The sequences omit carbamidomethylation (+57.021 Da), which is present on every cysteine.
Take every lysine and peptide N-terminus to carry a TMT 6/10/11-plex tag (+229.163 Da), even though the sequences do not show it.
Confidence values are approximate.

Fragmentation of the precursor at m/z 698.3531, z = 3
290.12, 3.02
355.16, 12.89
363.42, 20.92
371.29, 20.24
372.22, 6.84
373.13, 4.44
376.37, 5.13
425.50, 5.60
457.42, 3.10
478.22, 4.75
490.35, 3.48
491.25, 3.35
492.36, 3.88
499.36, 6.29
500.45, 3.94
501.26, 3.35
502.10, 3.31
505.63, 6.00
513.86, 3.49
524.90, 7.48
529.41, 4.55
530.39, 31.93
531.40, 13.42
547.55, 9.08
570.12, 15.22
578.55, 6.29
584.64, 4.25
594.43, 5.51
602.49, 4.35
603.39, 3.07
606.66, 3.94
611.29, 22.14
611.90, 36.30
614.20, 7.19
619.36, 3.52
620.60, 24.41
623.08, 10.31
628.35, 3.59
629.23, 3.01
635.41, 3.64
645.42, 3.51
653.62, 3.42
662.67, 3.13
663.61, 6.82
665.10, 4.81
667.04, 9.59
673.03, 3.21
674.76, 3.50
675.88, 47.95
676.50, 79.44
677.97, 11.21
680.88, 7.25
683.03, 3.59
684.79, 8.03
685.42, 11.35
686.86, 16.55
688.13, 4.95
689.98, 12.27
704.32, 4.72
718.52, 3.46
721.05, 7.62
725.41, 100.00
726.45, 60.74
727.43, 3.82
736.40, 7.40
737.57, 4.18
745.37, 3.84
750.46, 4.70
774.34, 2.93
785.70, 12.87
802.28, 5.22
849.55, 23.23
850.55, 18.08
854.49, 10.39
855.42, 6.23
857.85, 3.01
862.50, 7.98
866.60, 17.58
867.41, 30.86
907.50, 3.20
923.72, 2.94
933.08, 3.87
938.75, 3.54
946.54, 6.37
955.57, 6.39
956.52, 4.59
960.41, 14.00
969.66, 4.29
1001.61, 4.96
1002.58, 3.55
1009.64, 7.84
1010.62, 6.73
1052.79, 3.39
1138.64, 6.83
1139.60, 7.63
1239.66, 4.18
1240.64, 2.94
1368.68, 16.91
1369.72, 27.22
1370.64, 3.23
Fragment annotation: y6++ 363.42 | y3+ 371.29 | y3+ isotope 372.22 | y4+ 499.36 | b7++ 570.12 | y5-NH3+ or b8-H2O++ 611.29 | b8++ 620.60 | y10++ 623.08 | y5+ 628.35 | b3+ 635.41 | b9-H2O++ 675.88 | b9++ 684.79 | y6+ 725.41 | y6+ isotope 726.45 | b4+ 736.40 | b4+ isotope 737.57 | b5+ 849.55 | y7+ 854.49 | y7+ isotope 855.42 | y8+ 955.57 | y8+ isotope 956.52 | b14++ 960.41 | b6+ 1009.64 | b7+ 1138.64 | b8+ 1239.66 | b8+ isotope 1240.64 | b9+ 1368.68
Best candidate: LEYTICETEPEQPVR
Chance of being right: 99%
Mods: only the fixed ones
Mass error: +1.2 ppm
Share of listed intensity explained: 43%
Bond coverage: 11 of 14
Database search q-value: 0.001
Protein: MAX gene-associated protein (MGA, Q8IWI9)
Residues: 1141-1155
Organism: Homo sapiens
Precursor neutral mass: 2092.037 Da

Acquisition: This sample is of Homo sapiens origin. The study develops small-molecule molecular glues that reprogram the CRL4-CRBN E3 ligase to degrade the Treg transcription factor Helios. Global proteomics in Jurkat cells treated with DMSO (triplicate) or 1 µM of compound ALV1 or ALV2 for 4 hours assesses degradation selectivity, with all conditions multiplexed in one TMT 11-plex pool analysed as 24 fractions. Experimental condition: run type: fraction series; strain: Jurkat; material: cells; health: T-cell acute lymphoblastic leukemia cell line; time: 4 hours; tmt channels: vehicle (DMSO) x3, ALV1 1 µM, ALV2 1 µM; fraction: 10. For digestion, trypsin was used. The mass spectrometer used was Orbitrap Fusion Lumos, with CID as the fragmentation method. Fragments were measured at unit resolution, so match them within 0.5 m/z.